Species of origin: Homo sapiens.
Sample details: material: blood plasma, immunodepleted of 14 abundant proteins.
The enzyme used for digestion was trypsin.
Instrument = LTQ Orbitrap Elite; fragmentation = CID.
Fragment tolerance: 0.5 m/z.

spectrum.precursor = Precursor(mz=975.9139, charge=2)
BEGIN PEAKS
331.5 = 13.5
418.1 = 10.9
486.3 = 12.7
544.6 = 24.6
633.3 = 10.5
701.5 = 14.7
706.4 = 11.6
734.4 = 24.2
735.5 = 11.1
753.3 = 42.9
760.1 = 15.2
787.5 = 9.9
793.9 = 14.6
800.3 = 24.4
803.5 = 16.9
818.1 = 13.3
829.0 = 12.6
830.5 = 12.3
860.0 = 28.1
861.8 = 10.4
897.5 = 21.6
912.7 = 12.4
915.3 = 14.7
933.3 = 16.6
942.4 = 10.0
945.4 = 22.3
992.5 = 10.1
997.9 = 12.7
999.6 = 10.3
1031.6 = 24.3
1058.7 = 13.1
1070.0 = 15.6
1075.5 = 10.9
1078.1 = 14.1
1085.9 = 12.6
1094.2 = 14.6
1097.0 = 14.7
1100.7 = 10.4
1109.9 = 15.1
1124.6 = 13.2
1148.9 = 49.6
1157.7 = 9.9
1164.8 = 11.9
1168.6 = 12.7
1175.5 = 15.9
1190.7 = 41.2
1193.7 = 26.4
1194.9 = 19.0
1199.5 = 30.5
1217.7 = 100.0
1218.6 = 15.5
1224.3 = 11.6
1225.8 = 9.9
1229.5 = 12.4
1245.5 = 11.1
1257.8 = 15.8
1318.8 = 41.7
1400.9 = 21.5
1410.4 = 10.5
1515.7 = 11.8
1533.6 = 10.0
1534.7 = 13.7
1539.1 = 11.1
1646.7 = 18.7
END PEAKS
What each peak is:
* 1217.7 = y11
* 1318.8 = y12 +T
* 633.3 = b4
* 734.4 = b5 +T
* 1533.6 = b12
* 1646.7 = b13 +L
* 486.3 = b3-H2O
* 942.4 = b7-H2O
* 999.6 = b8-H2O
* 1515.7 = b12-H2O
* 706.4 = a5
* 803.5 = a6
* 735.5 = b5 isotope
* 1218.6 = y11 isotope
Rank 1: (fo)-C(cam)EWETPEGC(cam)EQVLTGK
Match confidence: 0.35